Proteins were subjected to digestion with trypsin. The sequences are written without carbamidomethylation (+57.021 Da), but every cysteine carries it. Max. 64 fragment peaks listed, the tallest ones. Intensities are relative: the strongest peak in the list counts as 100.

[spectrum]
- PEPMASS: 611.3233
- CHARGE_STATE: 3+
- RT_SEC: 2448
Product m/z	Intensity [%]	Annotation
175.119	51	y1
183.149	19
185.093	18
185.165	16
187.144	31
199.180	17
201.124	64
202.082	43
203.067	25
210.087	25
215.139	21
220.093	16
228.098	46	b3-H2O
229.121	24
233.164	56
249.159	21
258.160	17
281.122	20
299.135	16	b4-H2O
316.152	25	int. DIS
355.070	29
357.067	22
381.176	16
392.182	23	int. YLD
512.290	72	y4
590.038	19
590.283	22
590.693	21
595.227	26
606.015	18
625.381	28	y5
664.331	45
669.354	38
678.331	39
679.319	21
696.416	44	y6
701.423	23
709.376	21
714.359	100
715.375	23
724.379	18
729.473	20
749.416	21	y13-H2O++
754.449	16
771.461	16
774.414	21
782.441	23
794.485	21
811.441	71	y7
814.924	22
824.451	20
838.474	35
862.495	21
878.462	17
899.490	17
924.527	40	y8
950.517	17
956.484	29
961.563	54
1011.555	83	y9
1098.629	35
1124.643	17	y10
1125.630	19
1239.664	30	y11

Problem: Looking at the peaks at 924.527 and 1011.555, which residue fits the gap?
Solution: The difference is 87.028, which corresponds to serine (S), residue mass 87.032.

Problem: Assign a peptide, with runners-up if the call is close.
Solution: GSTAYLDISLDAISIHR
Confidence: 99%
Runners-up: none
Another precursor seems to contribute: TIRPMDIETIEASVMK (3+, m/z 611.99): b2 at 215.139, y6 at 664.331, b6 at 714.359, y8 at 878.462, b8 at 956.484